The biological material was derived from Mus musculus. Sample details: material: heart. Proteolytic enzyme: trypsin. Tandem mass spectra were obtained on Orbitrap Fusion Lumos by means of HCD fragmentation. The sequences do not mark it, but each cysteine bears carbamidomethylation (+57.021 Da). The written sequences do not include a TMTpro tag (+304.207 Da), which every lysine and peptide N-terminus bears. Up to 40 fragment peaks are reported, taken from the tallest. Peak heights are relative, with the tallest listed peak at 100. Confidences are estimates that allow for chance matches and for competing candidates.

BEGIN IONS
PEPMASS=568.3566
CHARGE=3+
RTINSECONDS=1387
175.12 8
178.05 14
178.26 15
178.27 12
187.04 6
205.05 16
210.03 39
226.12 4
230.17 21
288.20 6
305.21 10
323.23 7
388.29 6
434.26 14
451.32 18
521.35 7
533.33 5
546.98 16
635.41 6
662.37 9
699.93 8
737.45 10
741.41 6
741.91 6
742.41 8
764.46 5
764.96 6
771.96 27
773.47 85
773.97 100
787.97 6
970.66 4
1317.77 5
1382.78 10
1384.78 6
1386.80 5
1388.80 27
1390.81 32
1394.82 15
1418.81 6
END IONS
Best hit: EVEASKK 90%
Calculated mass: 1702.0447 Da
Bonds covered: 5 of 6
Species: Mus musculus
Order not fixed by the main ion series: S5-K6
Labelled peaks: 305.21: whole tag; 434.26: b1; 451.32: y1; 521.35: y4(2+); 533.33: b2; 635.41: y6(2+); 662.37: b3; 970.66: y3